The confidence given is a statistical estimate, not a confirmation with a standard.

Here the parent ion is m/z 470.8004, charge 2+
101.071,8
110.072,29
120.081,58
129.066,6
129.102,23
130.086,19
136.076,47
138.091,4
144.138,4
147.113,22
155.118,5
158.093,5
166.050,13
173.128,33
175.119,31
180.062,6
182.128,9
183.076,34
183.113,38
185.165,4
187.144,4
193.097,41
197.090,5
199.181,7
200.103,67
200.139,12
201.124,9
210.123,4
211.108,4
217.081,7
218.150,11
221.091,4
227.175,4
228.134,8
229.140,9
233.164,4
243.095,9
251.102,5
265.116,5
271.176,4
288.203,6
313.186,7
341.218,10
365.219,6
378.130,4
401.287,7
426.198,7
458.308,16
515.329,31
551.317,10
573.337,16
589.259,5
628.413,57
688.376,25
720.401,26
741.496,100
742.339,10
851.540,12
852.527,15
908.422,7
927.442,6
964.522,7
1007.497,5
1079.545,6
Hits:
- AQLLNLIR: 99%
Mods: none | Chemical formula: C42H77N13O11 | Calculated monoisotopic mass: 939.5866 Da | Precursor error: -0.3 ppm | Matched intensity: 37% | Cleavages seen: 6 of 7 | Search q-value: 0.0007 | Source protein: Immediate early response 3-interacting protein 1 (ier3ip1, Q4VBI2)
Fragment ions:
  175.119 y_1
  288.203 y_2
  401.287 y_3
  515.329 y_4
  628.413 y_5
  741.496 y_6
  200.103 b_2
  313.186 b_3
  158.093 y_1-NH3
  271.176 y_2-NH3
  852.527 y_7-NH3
  183.076 b_2-NH3
  341.218 int LLN
  101.071 Imm-Q

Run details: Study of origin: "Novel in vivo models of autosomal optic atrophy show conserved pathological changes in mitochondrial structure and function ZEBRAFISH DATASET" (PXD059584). Taxonomy: Danio rerio. The study tests how loss of Opa1, the gene behind autosomal optic atrophy, affects mitochondrial proteins in vivo, using zebrafish opa1 crispant larvae. Heads of opa1 crispant and buffer-injected control larvae at about 123 hours post fertilisation were compared by label-free proteomics. Conditions of this sample: material: larval heads. The sample was digested using trypsin. The peptides were measured on Q Exactive. The peak lists were processed by MaxQuant, which moves fragments of known charge to their 1+ m/z.